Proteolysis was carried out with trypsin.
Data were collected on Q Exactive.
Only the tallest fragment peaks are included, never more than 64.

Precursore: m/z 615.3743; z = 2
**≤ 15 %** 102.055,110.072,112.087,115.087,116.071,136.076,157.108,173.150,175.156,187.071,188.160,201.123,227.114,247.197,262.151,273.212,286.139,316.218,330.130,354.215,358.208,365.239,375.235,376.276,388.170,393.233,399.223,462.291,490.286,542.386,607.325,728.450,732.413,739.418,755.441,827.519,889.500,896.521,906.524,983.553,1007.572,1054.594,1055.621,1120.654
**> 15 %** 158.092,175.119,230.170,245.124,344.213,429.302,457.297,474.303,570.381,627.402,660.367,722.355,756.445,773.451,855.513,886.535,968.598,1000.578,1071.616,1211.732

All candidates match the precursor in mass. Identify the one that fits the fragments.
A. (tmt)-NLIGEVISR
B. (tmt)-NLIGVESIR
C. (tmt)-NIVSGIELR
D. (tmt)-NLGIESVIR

A

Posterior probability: 0.99
Fragment assignments:
756.445  b5
175.119  y1
855.513  b6
230.170  cleaved tag
344.213  b1
457.297  b2
570.381  b3
660.367  y6
773.451  y7
474.303  y4
886.535  y8
245.124  y2-17
627.402  b4
429.302  a2
158.092  y1-17
968.598  b7
728.450  a5
112.087  immonium R-17
316.218  a1
262.151  y2
827.519  a6
1055.621  b8
358.208  y3-17
286.139  int(GEV)
187.071  int(GE)
201.123  int(IS)
102.055  immonium E
542.386  a3
399.223  int(IGEV)
375.235  y3
157.108  y1-18
739.418  b5-17
755.441  y7-18